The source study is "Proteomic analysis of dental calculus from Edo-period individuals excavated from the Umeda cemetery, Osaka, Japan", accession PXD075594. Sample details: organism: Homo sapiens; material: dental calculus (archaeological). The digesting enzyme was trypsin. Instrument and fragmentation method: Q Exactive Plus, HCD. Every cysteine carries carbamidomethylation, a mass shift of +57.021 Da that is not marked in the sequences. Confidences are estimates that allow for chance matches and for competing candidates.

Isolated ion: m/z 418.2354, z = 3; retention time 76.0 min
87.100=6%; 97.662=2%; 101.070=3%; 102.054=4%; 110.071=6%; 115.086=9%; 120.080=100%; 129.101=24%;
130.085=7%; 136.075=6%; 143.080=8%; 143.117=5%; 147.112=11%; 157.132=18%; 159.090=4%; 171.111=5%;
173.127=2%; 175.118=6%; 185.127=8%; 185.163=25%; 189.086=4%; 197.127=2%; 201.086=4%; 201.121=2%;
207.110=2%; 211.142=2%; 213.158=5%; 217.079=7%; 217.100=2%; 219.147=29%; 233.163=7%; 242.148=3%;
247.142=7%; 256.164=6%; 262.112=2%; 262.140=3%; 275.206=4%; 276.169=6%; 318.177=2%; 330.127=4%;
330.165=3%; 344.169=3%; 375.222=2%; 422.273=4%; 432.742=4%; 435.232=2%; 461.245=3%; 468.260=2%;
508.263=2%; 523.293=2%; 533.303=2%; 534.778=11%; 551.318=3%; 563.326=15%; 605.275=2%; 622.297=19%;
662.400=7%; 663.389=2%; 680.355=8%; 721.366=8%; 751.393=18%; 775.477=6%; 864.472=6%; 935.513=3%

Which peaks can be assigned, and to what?
147.112 (y1) | 262.140 (y2) | 751.393 (y6) | 864.472 (y7) | 432.742 (y7++) | 935.513 (y8) | 468.260 (y8++) | 171.111 (b2) | 318.177 (b3) | 129.101 (y1-H2O) | 130.085 (y1-NH3) | 143.117 (a2) | 120.080 (F immonium) | 136.075 (Y immonium)

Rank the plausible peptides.
1) GLFALYPKTN(deam)K (0.98)

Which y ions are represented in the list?
y1, y2, y6, y7 and y8.

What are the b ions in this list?
b2 and b3.

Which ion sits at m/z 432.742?
At m/z 432.742 the ion is y7++, which denotes the last 7 residues (LYPKTNK), charge 2+.

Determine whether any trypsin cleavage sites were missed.
The enzyme failed to cut after K8, giving a count of 1.